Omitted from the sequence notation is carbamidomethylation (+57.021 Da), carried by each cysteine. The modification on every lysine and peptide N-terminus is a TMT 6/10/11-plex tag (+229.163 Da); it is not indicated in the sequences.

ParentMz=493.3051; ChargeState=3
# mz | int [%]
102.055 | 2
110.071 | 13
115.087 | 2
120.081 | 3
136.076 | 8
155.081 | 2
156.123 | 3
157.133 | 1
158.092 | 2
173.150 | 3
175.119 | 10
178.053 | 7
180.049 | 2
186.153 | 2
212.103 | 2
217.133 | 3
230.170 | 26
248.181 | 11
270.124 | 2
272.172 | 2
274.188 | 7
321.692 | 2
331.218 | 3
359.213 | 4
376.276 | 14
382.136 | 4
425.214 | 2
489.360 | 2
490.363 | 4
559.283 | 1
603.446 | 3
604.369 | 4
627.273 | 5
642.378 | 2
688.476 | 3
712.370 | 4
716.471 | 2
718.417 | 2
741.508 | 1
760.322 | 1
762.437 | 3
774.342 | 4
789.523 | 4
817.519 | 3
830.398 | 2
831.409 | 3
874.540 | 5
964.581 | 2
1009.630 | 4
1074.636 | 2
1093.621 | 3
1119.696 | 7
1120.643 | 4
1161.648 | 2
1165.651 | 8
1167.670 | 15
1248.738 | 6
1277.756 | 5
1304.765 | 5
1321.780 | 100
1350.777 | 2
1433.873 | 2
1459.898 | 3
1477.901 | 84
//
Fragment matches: 376.28 y1+ +K; 604.37 y3+ +PM; 762.44 y5+ +TG; 1119.70 y6+ +K; 359.21 b1+ +E; 716.47 b2+ +K; 817.52 b3+ +T; 874.54 b4+ +G; 331.22 a1+; 688.48 a2+; 789.52 a3+; 1477.90 parent+; 102.06 Imm-E; 230.17 whole tag
Assignment: EKTGPMK (0.90)
Chemical formula: C57[13C]12H119N12[15N]3O17S; Theoretical neutral mass: 1476.8943 Da; Precursor mass error: -0.5 ppm; Bonds covered: 5 of 6; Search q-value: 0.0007; Protein: Fibronectin (FN1, P02751); Species: Homo sapiens

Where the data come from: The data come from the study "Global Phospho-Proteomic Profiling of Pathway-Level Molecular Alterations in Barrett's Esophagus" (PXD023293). The sample originates from Homo sapiens. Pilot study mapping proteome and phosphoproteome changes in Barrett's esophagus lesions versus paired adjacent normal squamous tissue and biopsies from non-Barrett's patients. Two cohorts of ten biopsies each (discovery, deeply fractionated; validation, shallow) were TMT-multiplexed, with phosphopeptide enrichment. Experimental condition: material: esophageal biopsy; multiplexed: Barrett's esophagus, paired adjacent normal and non-Barrett's control biopsies. Proteins were digested with trypsin. The spectra were recorded on Q Exactive HF-X. Fragment m/z values are singly charged equivalents where a charge could be assigned, and as recorded otherwise.